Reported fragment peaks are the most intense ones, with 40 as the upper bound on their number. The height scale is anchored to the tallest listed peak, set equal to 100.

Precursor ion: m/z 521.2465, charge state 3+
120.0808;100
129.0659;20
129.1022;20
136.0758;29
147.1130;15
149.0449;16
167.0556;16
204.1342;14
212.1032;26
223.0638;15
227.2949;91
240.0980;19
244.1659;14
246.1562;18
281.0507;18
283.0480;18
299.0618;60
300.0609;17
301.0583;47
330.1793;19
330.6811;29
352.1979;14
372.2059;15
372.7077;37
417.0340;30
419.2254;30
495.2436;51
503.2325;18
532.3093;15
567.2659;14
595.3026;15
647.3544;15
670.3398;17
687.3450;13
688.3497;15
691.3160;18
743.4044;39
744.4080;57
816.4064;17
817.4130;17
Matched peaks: {"495.2436": "y8^2+", "136.0758": "immonium Y", "240.0980": "b2-18", "691.3160": "y5", "595.3026": "y10^2+"}
Proposed sequence: EQDSLGLQSHEYR [0.90]
Elemental formula: C65H100N20O25
Error: +0.5 ppm
Explained intensity: 12%
Bonds covered: 3 of 12
From protein: Plexin-D1 (PLXND1, Q9Y4D7)
Another precursor seems to contribute: TLHSTFQPNISQGK (3+), giving y1 147.1130, y2 204.1342, b3 352.1979, y4 419.2254, y5 532.3093, b6 687.3450, y7 743.4044

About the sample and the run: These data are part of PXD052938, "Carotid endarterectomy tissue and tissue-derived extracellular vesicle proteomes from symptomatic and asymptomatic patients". The sample is from Homo sapiens. For digestion, trypsin was used. How were the spectra acquired? On Orbitrap Exploris 480, using HCD.